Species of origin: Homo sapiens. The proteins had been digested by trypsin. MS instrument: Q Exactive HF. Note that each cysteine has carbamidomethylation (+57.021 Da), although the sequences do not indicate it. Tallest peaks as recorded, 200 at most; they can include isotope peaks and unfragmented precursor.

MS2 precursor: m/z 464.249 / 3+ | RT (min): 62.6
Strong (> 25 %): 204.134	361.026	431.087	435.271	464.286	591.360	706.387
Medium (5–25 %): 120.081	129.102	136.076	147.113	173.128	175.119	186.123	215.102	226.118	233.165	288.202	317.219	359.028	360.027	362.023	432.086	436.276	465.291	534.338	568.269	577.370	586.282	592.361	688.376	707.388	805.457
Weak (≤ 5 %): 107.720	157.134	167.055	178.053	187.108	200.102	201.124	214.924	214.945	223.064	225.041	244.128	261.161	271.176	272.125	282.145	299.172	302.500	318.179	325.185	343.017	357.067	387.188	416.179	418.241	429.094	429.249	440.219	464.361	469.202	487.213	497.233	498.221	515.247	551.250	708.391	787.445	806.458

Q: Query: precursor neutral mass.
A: By the relation M = (m/z − 1.00728) × 3, M is 1389.725 Da.

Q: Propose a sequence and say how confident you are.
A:
1) QAVDTAVDGVFIR: confident

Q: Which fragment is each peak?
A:
y_6: 706.387
y_5: 591.360
y_3: 435.271
y_6 M+1: 707.388
FI-CO internal: 233.165
y_1: 175.119
immonium F: 120.081
y_5 M+1: 592.361
b_6-H2O: 568.269
b_6: 586.282
y_4: 534.338
y_3 M+1: 436.276
y_7: 805.457
VD internal: 215.102
y_6-H2O: 688.376
y_2: 288.202
a_3: 271.176
VDG internal: 272.125
b_5-H2O: 497.233
FI internal: 261.161
y_6 M+2: 708.391
VD-CO internal: 187.108
b_5-NH3: 498.221
AVDT internal: 387.188
y_7-H2O: 787.445
y_3-NH3: 418.241
b_2: 200.102
y_7 M+1: 806.458
b_3-NH3: 282.145
b_5: 515.247
b_3: 299.172

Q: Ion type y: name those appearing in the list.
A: y1, y2, y3, y4, y5, y6 and y7.

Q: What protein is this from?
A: Inter-alpha-trypsin inhibitor heavy chain H1 (ITIH1, P19827), residues 42 to 54.

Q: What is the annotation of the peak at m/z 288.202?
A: What appears at m/z 288.202 is y_2, namely the last 2 residues (IR), charge 1+.